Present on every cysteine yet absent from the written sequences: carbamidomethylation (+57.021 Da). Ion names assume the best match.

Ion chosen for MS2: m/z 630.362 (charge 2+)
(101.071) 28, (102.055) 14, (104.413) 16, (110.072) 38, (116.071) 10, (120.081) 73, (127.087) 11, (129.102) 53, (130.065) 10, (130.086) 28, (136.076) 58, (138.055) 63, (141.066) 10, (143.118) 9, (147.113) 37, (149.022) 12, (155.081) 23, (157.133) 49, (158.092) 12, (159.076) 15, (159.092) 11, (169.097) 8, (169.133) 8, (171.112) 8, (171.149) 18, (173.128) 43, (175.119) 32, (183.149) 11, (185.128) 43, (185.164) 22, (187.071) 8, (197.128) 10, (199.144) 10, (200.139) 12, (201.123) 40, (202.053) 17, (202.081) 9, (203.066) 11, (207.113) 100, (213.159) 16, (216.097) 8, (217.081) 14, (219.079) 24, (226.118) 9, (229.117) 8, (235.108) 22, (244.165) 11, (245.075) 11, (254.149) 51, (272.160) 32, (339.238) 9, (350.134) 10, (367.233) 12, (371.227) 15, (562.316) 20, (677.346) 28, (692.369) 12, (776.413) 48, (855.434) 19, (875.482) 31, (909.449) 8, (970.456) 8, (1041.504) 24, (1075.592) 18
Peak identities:
y1-18	129.102
b3-18	254.149
a2	157.133
y7	776.413
b2	185.128
y1	147.113
b3	272.160
y8	875.482
y6	677.346
Imm-Q	101.071
y1-17	130.086
y5	562.316
y10	1075.592
y3-17	371.227
b4-18	367.233
a3	244.165
Candidate peptides:
1. IASLVVDSSQIK, almost certain
Formula: C55H98N14O19; Theoretical neutral mass: 1258.7133 Da; Intensity explained: 35%; Cleavages seen: 7 of 11; Protein match: Transcriptional regulator, IclR family, C-terminal domain protein (L490_2572, A0ABR4RDB6); Species: Bordetella bronchiseptica; Precursor neutral mass: 1258.709 Da; Residues whose order the peaks leave open: I1-A2, S8-I11

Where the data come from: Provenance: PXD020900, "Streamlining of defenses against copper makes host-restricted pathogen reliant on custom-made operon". Source organism: Bordetella bronchiseptica. Recorded for this sample: material: cells; medium: Stainer-Scholte medium. The peptides come from proteins digested with trypsin. The data come from Q Exactive.